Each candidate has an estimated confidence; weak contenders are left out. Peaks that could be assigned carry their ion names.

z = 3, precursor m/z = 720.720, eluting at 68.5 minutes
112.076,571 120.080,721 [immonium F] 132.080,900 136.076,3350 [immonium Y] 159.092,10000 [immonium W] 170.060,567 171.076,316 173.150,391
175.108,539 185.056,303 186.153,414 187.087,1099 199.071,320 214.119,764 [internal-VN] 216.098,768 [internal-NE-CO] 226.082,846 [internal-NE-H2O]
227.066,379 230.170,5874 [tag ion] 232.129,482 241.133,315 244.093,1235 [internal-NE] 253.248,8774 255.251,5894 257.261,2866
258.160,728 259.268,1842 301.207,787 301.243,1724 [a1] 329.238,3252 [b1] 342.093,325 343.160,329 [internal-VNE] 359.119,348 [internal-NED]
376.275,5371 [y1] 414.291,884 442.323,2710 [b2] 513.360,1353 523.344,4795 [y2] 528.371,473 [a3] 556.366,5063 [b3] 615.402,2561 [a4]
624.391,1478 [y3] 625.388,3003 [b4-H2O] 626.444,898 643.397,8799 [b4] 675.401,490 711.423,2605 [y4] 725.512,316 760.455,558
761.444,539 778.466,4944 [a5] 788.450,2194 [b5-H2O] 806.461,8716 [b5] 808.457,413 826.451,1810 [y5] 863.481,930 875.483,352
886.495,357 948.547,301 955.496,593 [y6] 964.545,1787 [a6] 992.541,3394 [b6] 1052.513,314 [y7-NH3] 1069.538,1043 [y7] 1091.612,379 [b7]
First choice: [TMT6plex]-VLNSYWVNEDSTFK[TMT6plex]
Estimated confidence: 99%
Competing matches: none in contention
PTMs: a TMT 6/10/11-plex tag on the N-terminus and a TMT 6/10/11-plex tag on K14 | Formula: C94[13C]8H152N20[15N]2O29 | Calculated monoisotopic mass: 2159.1305 Da | Share of listed intensity explained: 72% | Protein's organism: Pisum sativum | Precursor neutral mass: 2159.138 Da | Residues the ladder does not order: none

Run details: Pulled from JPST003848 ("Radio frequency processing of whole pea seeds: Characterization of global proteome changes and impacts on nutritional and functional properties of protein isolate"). Sample source (organism): Lathyrus oleraceus subsp. oleraceus. Proteins were subjected to digestion with trypsin. MS/MS acquired on Q Exactive.